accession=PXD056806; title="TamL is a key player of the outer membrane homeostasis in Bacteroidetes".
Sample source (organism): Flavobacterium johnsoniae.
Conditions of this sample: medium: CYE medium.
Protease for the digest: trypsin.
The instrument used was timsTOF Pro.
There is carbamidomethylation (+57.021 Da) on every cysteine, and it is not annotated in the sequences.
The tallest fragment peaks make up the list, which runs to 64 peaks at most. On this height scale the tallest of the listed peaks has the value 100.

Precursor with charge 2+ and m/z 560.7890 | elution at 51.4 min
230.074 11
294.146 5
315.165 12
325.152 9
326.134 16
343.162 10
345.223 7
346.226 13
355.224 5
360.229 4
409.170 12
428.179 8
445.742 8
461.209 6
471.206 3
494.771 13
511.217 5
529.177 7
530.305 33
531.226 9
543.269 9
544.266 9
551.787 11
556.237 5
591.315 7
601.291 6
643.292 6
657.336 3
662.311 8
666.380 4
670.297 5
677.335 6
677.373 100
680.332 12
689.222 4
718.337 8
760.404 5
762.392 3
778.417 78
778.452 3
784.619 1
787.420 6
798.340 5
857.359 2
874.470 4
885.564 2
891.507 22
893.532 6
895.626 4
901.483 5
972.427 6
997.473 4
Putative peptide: DNLTFNAGLR
P(correct): 0.99
Next best: n/a
Calculated mass: 1119.5673 Da
Precursor mass error: -3.4 ppm
Share of listed intensity explained: 60%
Bonds covered: 5 of 9
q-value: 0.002
Protein: Outer membrane receptor proteins, mostly Fe transport (SAMN05444388_101690, A0A1M5H4G5)
Location: 570-579
Neutral mass: 1119.563 Da
Cleavage: one end was not made by the enzyme
Stretches of unproven order: D1-N2, N6-A7, G8-R10
Peak annotations: 345.223 = y3, 530.305 = y5, 677.373 = y6, 778.417 = y7, 891.507 = y8, 230.074 = b2, 343.162 = b3, 760.404 = y7-H2O, 874.470 = y8-NH3, 494.771 = y9-NH3 2+, 325.152 = b3-H2O, 326.134 = b3-NH3, 315.165 = a3, 551.787 = precursor-H2O 2+